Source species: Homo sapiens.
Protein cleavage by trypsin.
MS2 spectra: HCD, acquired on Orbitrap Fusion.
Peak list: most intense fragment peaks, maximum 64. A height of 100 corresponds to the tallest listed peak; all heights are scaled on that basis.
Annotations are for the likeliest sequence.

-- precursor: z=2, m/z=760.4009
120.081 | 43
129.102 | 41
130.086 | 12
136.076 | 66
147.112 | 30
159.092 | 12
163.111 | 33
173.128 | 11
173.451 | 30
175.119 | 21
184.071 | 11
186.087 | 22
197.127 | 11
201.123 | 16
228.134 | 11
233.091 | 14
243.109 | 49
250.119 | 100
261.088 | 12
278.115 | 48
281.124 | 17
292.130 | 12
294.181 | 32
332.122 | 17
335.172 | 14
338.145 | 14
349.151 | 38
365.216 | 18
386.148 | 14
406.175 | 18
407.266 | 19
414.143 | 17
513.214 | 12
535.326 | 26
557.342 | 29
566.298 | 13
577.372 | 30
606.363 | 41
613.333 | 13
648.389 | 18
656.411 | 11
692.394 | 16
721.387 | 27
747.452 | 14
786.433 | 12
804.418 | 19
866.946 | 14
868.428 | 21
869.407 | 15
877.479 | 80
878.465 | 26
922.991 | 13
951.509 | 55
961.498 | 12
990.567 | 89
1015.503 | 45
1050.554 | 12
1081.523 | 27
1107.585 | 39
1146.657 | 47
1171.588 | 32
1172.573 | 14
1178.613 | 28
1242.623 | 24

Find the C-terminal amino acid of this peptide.
Lysine, K.

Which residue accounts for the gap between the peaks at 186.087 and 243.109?
Gap of 57.022 observed, consistent with residue mass 57.021 for glycine (G).

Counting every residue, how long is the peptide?
The peptide is 15 residues long.

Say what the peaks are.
{"120.081": "imm(F)", "129.102": "y(1)-H2O", "130.086": "y(1)-NH3", "147.112": "y(1)", "186.087": "b(2)", "243.109": "b(3)", "294.181": "y(2)", "407.266": "y(3)", "414.143": "b(5)-NH3", "513.214": "b(6)-NH3", "577.372": "y(5)", "692.394": "y(6)", "877.479": "y(8)", "990.567": "y(9)", "1146.657": "y(11)"}

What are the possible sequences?
ANGMGVIGQDGLLFK - 99%

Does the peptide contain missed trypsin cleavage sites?
Missed cleavages: none.